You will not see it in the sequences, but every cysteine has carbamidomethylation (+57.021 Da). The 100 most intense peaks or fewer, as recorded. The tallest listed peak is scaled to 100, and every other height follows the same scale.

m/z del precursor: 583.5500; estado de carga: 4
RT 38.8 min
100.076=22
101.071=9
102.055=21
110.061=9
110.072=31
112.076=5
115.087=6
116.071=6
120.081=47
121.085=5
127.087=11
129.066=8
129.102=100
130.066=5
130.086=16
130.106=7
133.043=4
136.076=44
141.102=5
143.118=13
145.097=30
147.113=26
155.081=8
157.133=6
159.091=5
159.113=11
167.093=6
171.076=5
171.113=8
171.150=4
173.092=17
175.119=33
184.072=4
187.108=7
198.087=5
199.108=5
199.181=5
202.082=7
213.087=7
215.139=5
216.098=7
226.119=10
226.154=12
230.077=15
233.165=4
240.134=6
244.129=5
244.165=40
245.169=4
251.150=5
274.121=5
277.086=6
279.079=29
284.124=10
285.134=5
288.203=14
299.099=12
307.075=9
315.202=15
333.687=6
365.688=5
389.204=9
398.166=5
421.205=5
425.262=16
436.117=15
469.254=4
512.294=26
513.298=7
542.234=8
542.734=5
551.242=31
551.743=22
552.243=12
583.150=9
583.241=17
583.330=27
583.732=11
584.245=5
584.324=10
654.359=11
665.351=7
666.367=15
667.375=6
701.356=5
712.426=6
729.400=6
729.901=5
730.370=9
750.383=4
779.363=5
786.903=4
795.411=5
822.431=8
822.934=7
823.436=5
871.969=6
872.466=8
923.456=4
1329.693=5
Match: ATNDSVVADKSCEKIHFIAPK at M+1
Certainty: medium, 80%
Could also be: ATN[Deamidated]DSVVADKSCEKIHFIAPK, very low, 5%
Either deamidation, or the instrument picked a heavier isotope.
Protein: Proteasome subunit beta type-10 (PSMB10, P40306); Residues: 59-79
Annotation, assuming the first:
129.102 y1-H2O
120.081 F immonium
244.165 y2
110.072 H immonium
145.097 a2
147.113 y1
102.055 E immonium
173.092 b2
130.086 y1-NH3
315.202 y3
226.154 y2-H2O
872.466 y15²⁺ M+1
822.431 y14²⁺
155.081 b2-H2O
822.934 y14²⁺ M+1
665.351 y11²⁺
130.106 y1-H2O M+1
729.400 y12²⁺
871.969 y15²⁺
121.085 F immonium M+1
729.901 y12²⁺ M+1
823.436 y14²⁺ M+2
1329.693 y11
245.169 y2 M+1
469.254 int. HFIA
133.043 C(cam) immonium

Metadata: Sample origin: Homo sapiens. Sample conditions: material: peripheral blood mononuclear cells; treatment: inflammatory stimulation; extract: nuclear proteins; method: Q Exactive LC-MS/MS. Digestion was done with trypsin. The technique used to fragment the peptides was HCD.